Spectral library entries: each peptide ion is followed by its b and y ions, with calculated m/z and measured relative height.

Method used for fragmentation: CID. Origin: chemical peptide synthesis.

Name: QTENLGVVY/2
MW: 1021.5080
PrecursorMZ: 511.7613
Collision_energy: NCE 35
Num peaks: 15
182.081 796 y1
230.114 27 b2
281.150 372 y2
359.156 8 b3
380.218 37 y3
437.239 130 y4
473.199 74 b4
550.324 23 y5
586.283 92 b5
643.305 39 b6
664.366 24 y6
742.373 552 b7
793.409 19 y7
841.441 999 b8
894.457 13 y8

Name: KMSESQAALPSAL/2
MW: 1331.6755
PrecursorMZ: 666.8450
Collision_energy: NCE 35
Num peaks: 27
203.139 9 y2
260.143 32 b2
290.171 11 y3
347.175 1 b3
387.224 588 y4
417.195 1 b8++
473.737 8 b9++
476.217 11 b4
500.308 173 y5
522.263 24 b10++
563.249 31 b5
565.779 30 b11++
571.345 27 y6
601.298 131 b12++
642.382 20 y7
691.308 33 b6
762.345 47 b7
770.441 22 y8
833.382 194 b8
857.473 13 y9
946.466 999 b9
986.515 4 y10
1043.519 2 b10
1073.547 10 y11
1130.551 18 b11
1201.588 5 b12
1204.588 6 y12

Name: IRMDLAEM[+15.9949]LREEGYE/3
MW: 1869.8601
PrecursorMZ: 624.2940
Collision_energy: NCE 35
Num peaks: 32
201.120 3 b3++
270.192 3 b2
311.124 22 y2
315.176 1 b5++
350.694 2 b6++
368.145 23 y3
401.233 2 b3
415.215 6 b7++
448.211 6 y7++
488.733 24 b8++
497.188 9 y4
516.260 6 b4
521.729 16 y8++
545.275 28 b9++
586.250 16 y9++
629.344 2 b5
678.311 12 y11++
687.847 44 b11++
700.381 11 b6
735.824 4 y12++
752.368 107 b12++
780.879 309 b13++
782.332 66 y6
801.345 3 y13++
829.424 11 b7
862.411 999 b14++
879.395 3 y14++
895.416 7 y7
976.459 6 b8
1042.451 3 y8
1089.543 1 b9
1171.494 1 y9

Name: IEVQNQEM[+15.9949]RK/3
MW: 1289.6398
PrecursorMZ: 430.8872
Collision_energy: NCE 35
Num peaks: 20
147.113 3 y1
152.111 2 y2++
225.628 4 y3++
243.134 116 b2
290.150 1 y4++
303.214 1 y2
342.202 9 b3
354.179 2 y5++
411.200 18 y6++
450.249 3 y3
470.261 2 b4
475.230 85 y7++
524.764 999 y8++
572.774 3 b9++
579.292 2 y4
584.304 1 b5
589.285 250 y9++
707.350 1 y5
821.393 1 y6
841.405 1 b7

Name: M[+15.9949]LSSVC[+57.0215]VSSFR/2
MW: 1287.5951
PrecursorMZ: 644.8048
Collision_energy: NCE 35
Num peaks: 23
261.127 253 b2
298.164 11 y5++
322.187 48 y2
348.159 74 b3
378.179 78 y6++
409.219 150 y3
435.191 39 b4
471.229 19 y8++
496.251 999 y4
514.745 49 y9++
534.259 119 b5
571.287 91 y10++
595.320 210 y5
694.290 71 b6
755.350 510 y6
793.358 255 b7
854.419 125 y7
880.390 118 b8
941.451 281 y8
967.422 24 b9
1028.483 496 y9
1114.491 60 b10
1141.567 65 y10

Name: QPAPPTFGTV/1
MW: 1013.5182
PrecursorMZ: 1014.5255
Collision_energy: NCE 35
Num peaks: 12
394.208 2 b4
423.224 3 y4
491.261 1 b5
524.271 3 y5
592.309 8 b6
621.324 31 y6
718.377 999 y7
739.377 61 b7
789.414 184 y8
796.399 21 b8
886.467 17 y9
897.446 49 b9